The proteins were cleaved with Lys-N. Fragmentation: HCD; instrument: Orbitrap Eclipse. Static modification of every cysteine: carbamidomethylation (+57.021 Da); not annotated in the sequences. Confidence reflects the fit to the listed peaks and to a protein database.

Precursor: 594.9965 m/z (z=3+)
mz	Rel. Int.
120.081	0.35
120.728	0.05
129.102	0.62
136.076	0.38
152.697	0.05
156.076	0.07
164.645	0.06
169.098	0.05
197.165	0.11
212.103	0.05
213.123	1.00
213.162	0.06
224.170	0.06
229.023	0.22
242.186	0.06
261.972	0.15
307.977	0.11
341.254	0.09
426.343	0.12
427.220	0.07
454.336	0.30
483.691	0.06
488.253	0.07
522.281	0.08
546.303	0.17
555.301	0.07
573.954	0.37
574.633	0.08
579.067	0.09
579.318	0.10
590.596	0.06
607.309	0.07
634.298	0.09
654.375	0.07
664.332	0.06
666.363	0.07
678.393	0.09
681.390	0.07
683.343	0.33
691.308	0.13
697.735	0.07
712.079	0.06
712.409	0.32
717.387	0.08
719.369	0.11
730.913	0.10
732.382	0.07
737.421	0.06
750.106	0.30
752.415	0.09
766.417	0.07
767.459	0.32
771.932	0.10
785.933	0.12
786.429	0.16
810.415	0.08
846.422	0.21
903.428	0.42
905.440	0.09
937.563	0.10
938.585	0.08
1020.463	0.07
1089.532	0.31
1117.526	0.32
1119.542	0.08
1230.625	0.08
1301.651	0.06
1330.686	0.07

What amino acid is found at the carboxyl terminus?
It is proline (P).

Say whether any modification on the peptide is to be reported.
Nope.

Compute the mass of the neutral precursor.
Subtract 1.00728 from the m/z and multiply the result by 3: 1781.968 Da.

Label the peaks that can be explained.
y2 (213.12) | y9 (903.43) | Y immonium (136.08) | y7 (683.34) | b7 (767.46) | b4 (454.34) | y8 (846.42) | b15^2 M+1 (786.43) | b15^2 (785.93) | a4 (426.34) | b9 (937.56) | b3 (341.25) | IPSE internal (427.22) | b2 (242.19)

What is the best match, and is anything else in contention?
{"KLVIPSELGYGERGAPP": "99%"}

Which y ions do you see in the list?
y2, y7, y8 and y9.

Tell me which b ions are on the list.
b2, b3, b4, b7, b9 and b15.

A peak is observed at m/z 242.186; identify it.
m/z 242.186 is identified as b2, representing the first 2 residues (KL), charge 1+.

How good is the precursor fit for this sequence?
From the calculated m/z, 594.9965, an error of 0.0 ppm follows.